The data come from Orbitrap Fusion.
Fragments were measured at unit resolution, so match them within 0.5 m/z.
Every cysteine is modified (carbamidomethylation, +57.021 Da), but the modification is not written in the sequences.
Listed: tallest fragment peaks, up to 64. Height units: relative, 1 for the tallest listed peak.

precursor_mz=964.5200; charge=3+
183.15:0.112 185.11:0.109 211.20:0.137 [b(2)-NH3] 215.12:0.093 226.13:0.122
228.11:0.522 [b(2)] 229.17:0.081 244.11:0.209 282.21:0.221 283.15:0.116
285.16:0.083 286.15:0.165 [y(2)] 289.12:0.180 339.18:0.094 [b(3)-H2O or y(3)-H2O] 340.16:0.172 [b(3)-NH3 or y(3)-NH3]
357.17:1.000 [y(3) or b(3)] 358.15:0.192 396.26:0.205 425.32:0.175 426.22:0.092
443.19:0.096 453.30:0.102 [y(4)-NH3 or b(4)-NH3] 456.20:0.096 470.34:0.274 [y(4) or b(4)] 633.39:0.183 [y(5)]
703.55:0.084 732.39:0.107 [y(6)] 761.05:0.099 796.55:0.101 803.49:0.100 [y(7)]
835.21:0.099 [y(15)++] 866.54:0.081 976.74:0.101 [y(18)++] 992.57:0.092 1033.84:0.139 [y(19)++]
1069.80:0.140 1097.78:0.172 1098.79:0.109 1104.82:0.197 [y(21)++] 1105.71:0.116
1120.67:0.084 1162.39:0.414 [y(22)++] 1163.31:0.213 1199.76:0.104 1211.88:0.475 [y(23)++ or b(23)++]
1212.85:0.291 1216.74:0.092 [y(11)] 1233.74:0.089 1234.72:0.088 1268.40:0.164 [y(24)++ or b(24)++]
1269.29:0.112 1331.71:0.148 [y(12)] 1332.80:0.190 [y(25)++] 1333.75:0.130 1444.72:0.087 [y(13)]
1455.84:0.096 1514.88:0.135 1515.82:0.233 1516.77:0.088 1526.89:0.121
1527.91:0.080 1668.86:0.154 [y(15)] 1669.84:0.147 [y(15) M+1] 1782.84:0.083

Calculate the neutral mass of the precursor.
Neutral mass = 3 × (m/z − 1.00728) = 2890.538 Da.

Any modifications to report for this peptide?
Yes, it bears a heavy SILAC label on K27.

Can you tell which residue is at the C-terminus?
K = lysine.

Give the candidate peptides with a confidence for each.
- LNEIVDAANAVISHIDQTALAVYIAMK[Label:13C(6)15N(2)] (confident, 99%)